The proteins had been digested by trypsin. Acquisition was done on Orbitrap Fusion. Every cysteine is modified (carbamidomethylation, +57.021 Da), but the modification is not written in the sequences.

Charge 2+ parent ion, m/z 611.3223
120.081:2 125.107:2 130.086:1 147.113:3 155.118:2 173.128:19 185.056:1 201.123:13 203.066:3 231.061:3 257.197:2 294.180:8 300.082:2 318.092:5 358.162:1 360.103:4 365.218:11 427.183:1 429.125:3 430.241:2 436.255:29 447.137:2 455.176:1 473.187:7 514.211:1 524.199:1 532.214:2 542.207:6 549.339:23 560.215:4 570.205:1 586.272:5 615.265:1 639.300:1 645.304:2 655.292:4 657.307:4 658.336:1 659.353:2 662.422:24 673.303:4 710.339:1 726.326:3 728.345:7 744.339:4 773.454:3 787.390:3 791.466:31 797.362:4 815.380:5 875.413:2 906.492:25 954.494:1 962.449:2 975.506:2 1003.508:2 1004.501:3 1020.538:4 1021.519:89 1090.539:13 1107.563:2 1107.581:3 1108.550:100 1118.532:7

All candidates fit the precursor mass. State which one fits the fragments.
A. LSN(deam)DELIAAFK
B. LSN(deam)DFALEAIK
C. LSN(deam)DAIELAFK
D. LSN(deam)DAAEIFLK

Answer: A
Number of matched b and y ions: 13 for A, 7 for B, 9 for C and 8 for D.

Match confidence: confident, 99%
Peak identities:
120.081 imm. F
130.086 y1-17
147.113 y1
173.128 a2
185.056 internal-SN(deam)-18
201.123 b2
203.066 internal-SN(deam)
231.061 internal-N(deam)D
294.180 y2
300.082 internal-SN(deam)D-18
318.092 internal-SN(deam)D
358.162 internal-DEL
360.103 internal-N(deam)DE
365.218 y3
436.255 y4
447.137 internal-SN(deam)DE
473.187 internal-N(deam)DEL
542.207 b5-18
549.339 y5
560.215 b5
645.304 a6
655.292 b6-18
662.422 y6
673.303 b6
773.454 y7-18
791.466 y7
906.492 y8
1003.508 y9-18
1004.501 y9-17
1021.519 y9
1090.539 y10-18
1108.550 y10